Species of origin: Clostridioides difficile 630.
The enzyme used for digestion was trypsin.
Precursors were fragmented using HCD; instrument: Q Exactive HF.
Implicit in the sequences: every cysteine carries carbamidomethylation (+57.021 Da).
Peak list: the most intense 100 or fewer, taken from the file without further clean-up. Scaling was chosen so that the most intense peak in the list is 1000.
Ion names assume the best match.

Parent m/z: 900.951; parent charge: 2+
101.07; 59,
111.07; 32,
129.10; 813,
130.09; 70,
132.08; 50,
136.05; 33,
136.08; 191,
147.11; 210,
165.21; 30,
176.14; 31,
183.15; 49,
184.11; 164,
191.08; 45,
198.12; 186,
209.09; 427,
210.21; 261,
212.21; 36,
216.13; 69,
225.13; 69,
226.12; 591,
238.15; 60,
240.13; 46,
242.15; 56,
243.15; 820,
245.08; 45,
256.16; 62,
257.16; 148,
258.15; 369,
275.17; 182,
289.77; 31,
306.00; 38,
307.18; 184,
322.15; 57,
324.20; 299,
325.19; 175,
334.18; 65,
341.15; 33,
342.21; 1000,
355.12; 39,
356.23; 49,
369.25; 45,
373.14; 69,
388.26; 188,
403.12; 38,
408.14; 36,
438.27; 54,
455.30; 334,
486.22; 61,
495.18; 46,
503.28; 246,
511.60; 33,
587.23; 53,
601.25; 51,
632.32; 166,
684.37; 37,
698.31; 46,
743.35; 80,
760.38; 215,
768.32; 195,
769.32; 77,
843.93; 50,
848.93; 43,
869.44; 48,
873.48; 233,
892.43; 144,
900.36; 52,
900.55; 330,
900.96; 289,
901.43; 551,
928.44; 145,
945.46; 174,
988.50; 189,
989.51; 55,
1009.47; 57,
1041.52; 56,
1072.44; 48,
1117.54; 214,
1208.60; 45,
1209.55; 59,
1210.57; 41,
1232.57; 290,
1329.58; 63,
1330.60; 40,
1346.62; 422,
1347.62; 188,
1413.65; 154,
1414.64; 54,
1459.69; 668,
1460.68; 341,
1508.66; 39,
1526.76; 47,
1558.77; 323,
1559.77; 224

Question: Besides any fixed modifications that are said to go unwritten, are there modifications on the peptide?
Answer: No modifications to list.

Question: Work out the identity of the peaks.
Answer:
- 101.07: immonium Q
- 129.10: y1-H2O
- 130.09: y1-NH3
- 147.11: y1
- 225.13: b2-H2O
- 226.12: b2-NH3
- 242.15: int(IQ)
- 243.15: b2
- 245.08: int(DE)
- 257.16: y2-H2O
- 258.15: y2-NH3
- 275.17: y2
- 324.20: b3-H2O
- 325.19: b3-NH3
- 342.21: b3
- 355.12: int(QED-H2O)
- 373.14: int(QED)
- 388.26: y3
- 438.27: b4-NH3
- 455.30: b4
- 486.22: int(EDIQ)
- 503.28: y4
- 632.32: y5
- 684.37: b6
- 698.31: b12-H2O(2+)
- 743.35: y6-NH3
- 760.38: y6
- 843.93: y14(2+)
- 892.43: prec-NH3(2+)
- 900.96: prec(2+)
- 928.44: b8
- 988.50: y8
- 989.51: y8 isotope
- 1041.52: b9
- 1117.54: y9
- 1232.57: y10
- 1329.58: y11-NH3
- 1330.60: y11-NH3 isotope
- 1346.62: y11
- 1347.62: y11 isotope
- 1413.65: b12
- 1414.64: b12 isotope
- 1459.69: y12
- 1558.77: y13
- 1559.77: y13 isotope

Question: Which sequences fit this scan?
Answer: NKVLNDEDIQEDIQK (very high)